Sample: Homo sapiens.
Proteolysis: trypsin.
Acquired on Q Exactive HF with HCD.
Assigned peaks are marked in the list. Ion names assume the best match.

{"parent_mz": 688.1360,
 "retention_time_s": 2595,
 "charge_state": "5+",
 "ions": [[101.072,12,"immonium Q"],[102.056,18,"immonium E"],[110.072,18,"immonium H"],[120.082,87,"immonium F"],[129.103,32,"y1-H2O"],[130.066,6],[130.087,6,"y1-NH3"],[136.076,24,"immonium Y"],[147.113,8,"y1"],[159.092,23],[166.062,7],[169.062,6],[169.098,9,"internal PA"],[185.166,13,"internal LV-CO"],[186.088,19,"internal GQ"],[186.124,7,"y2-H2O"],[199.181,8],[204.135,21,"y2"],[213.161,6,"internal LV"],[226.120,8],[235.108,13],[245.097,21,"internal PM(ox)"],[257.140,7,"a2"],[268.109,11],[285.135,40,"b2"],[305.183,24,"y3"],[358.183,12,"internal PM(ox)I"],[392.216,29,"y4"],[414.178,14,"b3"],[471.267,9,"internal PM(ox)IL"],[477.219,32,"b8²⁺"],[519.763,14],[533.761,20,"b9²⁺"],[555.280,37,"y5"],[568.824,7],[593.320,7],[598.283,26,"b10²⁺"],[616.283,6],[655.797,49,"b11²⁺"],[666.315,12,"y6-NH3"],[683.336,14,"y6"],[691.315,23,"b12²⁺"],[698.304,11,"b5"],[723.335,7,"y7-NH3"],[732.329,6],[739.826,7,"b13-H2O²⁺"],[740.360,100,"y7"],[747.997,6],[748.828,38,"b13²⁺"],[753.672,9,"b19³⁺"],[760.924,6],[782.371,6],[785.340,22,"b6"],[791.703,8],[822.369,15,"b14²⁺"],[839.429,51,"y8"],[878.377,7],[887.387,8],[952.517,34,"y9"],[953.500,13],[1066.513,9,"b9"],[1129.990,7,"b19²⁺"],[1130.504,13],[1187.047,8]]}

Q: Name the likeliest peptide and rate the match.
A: FHEFHSPALEDADFENKPM(ox)ILLVGQYSTGK
Estimated confidence: very strong, 99%
Competing matches: none found

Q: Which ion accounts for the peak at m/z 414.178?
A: The peak at m/z 414.178 is the ion b3, which here means the first 3 residues (FHE), charge 1+.